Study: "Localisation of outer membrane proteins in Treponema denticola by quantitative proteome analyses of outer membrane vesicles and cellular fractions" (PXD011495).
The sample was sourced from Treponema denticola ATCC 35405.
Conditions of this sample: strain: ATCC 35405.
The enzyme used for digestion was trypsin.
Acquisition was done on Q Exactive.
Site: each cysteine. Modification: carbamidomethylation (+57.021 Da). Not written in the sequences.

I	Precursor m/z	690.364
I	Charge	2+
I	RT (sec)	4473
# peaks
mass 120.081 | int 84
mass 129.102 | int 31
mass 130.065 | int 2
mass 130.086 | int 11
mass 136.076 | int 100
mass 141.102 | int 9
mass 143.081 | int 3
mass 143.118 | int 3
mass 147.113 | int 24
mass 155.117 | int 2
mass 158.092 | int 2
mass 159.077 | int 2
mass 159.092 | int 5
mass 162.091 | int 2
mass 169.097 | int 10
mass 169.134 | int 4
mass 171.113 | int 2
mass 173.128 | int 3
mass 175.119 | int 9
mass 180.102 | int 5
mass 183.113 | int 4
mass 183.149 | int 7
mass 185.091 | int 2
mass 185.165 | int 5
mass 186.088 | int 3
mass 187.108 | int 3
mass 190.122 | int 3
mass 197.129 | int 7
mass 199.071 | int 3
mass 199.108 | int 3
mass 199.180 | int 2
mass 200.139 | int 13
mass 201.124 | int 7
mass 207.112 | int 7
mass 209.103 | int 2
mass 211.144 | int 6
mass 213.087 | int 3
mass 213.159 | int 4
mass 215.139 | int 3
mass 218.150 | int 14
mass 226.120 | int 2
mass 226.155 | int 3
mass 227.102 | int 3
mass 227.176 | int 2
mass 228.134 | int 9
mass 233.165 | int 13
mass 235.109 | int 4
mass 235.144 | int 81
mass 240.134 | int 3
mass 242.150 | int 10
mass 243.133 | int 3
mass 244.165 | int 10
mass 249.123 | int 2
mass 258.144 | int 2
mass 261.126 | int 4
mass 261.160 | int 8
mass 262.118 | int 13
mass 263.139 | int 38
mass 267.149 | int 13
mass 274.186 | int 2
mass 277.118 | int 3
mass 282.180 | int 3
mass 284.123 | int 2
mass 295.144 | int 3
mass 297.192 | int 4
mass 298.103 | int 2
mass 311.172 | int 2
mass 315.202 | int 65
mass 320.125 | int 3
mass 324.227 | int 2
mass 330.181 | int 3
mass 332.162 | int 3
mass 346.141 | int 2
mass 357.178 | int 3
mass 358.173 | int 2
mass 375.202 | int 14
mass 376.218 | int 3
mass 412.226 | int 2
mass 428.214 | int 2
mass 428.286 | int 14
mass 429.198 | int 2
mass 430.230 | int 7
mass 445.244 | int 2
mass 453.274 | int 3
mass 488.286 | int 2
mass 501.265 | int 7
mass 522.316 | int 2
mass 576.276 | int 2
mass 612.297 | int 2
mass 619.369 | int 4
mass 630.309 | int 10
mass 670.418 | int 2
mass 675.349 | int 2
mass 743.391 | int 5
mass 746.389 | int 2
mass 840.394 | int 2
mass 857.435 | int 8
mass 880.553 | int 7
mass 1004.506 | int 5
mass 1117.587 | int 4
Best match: YVLFNIEADPAK (very high)
Modifications: none | Molecular formula: C65H98N14O19 | Calculated monoisotopic mass: 1378.7133 Da | Cleavages seen: 10 of 11 | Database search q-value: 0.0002 | Source protein: Small ribosomal subunit protein bS6 (rpsF, Q73M32) | Position in protein: 58-69 | Measured neutral mass: 1378.713 Da | Residues whose order the peaks leave open: Y1-V2
Marked peaks: 120.081 = immonium F, 129.102 = y1-H2O, 130.086 = y1-NH3, 136.076 = immonium Y, 141.102 = internal PA-CO, 147.113 = y1, 169.097 = internal PA, 185.091 = internal DP-CO, 185.165 = internal VL-CO, 200.139 = y2-H2O, 201.124 = y2-NH3, 213.087 = internal DP, 213.159 = internal VL, 215.139 = internal IE-CO, 218.150 = y2, 228.134 = internal NI, 233.165 = internal LF-CO, 235.144 = a2, 243.133 = internal IE, 261.160 = internal LF, 262.118 = internal FN, 263.139 = b2, 284.123 = internal ADP, 297.192 = y3-H2O, 315.202 = y3, 357.178 = internal NIE, 375.202 = internal LFN, 428.214 = internal NIEA, 429.198 = internal IEAD, 430.230 = y4, 488.286 = internal LFNI, 501.265 = y5, 612.297 = y6-H2O, 630.309 = y6, 743.391 = y7, 857.435 = y8, 1004.506 = y9, 1117.587 = y10